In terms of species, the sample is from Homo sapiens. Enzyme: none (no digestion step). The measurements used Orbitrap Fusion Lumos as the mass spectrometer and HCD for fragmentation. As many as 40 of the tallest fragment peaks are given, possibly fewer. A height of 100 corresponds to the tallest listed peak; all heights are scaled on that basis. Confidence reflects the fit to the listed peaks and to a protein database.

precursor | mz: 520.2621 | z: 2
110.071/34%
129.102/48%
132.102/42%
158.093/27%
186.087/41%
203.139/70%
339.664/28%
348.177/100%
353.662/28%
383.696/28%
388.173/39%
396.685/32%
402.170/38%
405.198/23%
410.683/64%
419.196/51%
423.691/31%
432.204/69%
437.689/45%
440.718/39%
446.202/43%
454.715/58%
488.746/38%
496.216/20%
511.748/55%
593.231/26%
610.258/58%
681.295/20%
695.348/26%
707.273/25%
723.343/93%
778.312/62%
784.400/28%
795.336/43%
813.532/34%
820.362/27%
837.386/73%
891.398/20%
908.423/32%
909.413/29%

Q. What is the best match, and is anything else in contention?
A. HKDDNINAL
Confidence: 0.98
Runners-up: none close

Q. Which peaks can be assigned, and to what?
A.
H immonium	110.071
y1	132.102
int. NA-CO	158.093
int. NA	186.087
y2	203.139
b6-NH3++	353.662
b7-NH3++	410.683
b7++	419.196
b8-NH3++	446.202
b8++	454.715
b4	496.216
parent-NH3++	511.748
b5-NH3	593.231
b5	610.258
a6	695.348
b6	723.343
b7-NH3	820.362
b7	837.386
b8-NH3	891.398
b8	908.423

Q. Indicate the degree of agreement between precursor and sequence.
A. +0.2 ppm, based on a calculated m/z of 520.2620.

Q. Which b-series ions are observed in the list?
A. b4, b5, b6, b7 and b8.